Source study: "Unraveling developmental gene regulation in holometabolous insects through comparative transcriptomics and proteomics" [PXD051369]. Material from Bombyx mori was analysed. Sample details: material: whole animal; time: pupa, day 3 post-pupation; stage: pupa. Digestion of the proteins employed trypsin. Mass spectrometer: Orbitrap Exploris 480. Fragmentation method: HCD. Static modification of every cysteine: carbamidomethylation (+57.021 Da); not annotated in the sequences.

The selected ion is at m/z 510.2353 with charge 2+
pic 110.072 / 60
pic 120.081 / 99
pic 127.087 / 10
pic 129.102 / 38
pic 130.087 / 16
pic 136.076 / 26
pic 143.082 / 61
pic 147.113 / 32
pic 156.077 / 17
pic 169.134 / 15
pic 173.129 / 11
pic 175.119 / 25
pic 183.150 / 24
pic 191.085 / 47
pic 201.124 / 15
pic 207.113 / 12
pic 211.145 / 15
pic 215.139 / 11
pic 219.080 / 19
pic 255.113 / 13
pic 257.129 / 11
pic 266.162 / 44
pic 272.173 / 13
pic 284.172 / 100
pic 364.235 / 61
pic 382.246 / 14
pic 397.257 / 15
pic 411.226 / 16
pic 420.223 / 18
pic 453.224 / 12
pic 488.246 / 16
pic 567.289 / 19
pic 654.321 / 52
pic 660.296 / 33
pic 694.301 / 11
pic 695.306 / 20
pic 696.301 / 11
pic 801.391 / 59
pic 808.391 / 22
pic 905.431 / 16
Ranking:
1) SMFSFSGTR 99%
PTMs: none
Monoisotopic mass: 1018.4542 Da
Share of listed intensity explained: 30%
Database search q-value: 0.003
Neutral mass: 1018.456 Da
Fragment assignments: 120.08 F immonium, 801.39 y7, 654.32 y6, 191.09 a2, 175.12 y1, 219.08 b2, 567.29 y5, 420.22 y4